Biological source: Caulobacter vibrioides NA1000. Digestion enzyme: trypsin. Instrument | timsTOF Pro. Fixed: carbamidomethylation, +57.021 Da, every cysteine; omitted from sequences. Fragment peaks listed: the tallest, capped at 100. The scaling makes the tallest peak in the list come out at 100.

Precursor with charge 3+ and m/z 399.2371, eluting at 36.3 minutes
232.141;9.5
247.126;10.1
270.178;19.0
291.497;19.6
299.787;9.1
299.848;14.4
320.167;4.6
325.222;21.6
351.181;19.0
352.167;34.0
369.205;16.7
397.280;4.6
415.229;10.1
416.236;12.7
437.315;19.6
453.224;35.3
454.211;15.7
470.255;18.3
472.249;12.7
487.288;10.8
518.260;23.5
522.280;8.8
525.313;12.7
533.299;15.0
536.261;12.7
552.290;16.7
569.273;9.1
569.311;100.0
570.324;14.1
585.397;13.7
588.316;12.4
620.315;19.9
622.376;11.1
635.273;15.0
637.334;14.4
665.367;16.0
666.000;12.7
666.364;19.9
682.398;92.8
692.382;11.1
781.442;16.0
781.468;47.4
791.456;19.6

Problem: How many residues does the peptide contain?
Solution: It contains 11 residues.

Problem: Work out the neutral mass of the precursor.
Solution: 1194.689 Da, i.e. (m/z − 1.00728) × 3.

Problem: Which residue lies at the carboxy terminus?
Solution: R, that is, arginine.

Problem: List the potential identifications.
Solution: MIGLVIVTHGR (99%)

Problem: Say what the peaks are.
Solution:
232.141: y2
352.167: y3-NH3
369.205: y3
453.224: y4-NH3
470.255: y4
552.290: y5-NH3
569.311: y5
665.367: y6-NH3
682.398: y6
781.468: y7

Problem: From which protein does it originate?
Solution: PTS system, IIA component (CCNA_00240, A0A0H3C6B5), residues 1 to 11.

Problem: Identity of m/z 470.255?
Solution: At m/z 470.255 the ion is y4, which denotes the last 4 residues (THGR), charge 1+.